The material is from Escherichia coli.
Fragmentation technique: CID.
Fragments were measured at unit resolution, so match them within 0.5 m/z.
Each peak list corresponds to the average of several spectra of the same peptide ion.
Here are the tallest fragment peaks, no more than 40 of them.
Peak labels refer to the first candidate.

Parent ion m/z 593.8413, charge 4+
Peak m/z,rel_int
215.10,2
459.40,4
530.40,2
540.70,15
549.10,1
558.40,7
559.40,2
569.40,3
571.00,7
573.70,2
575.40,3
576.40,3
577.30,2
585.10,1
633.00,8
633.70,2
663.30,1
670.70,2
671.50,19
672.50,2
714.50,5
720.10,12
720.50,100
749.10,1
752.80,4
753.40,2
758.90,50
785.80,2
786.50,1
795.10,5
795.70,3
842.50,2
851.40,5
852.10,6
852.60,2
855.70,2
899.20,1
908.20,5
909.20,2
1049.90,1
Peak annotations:
459.40 → y4
558.40 → y5
671.50 → y6
571.00 → y15+++
720.50 → y19+++
663.30 → b6
795.10 → b14++
851.40 → b15++
908.20 → b16++
540.70 → y10-H2O++ or y10-NH3++
758.90 → y20+++ or b13++
559.40 → y5 13C
672.50 → y6 13C
Candidate: VDFDADKLKENLEALLVALKK - near certain
Modified residues: none | Chemical formula: C108H182N26O33 | Bond coverage: 6 of 20 | Taxon: Escherichia coli | Stretches of unproven order: V1-D2, F3-D6, K7-A14, A18-K21